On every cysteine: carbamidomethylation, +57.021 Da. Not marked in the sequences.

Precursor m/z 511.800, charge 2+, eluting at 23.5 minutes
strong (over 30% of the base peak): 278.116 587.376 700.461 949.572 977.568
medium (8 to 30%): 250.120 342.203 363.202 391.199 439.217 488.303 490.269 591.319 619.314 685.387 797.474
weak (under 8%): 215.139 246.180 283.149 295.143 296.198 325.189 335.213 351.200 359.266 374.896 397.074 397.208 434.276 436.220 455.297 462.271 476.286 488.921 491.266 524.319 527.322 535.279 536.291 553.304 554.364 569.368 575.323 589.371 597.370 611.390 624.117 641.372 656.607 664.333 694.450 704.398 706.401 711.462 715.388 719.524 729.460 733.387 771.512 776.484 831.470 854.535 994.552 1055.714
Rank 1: unknown

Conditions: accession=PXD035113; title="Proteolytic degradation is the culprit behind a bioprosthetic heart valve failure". Source organism: Homo sapiens. Peptides were generated by digestion with trypsin. Tandem mass spectra were obtained on maXis.